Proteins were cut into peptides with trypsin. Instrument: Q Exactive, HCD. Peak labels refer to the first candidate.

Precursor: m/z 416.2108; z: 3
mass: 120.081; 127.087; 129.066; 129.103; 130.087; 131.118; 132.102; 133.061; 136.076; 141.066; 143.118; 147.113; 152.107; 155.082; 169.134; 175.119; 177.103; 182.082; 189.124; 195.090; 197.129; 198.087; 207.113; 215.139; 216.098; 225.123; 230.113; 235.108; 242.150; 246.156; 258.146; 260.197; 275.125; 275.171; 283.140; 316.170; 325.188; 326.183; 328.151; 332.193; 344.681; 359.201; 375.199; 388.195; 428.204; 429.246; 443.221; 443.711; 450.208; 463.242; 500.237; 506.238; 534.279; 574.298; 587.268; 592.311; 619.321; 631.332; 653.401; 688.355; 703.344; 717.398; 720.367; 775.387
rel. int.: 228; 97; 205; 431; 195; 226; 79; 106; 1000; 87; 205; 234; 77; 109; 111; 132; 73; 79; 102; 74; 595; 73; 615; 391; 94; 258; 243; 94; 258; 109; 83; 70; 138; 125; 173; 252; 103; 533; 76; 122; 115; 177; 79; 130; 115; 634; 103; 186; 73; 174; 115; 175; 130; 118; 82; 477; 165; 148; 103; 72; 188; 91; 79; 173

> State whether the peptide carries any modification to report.
No.

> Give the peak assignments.
132.102  y1+
189.124  y2+
215.139  a2+
225.123  b2-H2O+
316.170  y6++
326.183  y3+
344.681  y7++
388.195  y8++
443.221  y9-H2O++
443.711  y9-NH3++
463.242  y4+
500.237  int(PAHHG)
534.279  y5+
631.332  y6+
688.355  y7+
775.387  y8+

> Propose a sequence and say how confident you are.
1) ELTQSGPAHHGI - firm, 99%

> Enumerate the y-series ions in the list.
y1, y2, y3, y4, y5, y6, y7 and y8.

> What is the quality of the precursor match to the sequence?
That is an error of +0.3 ppm, since the calculated m/z is 416.2107.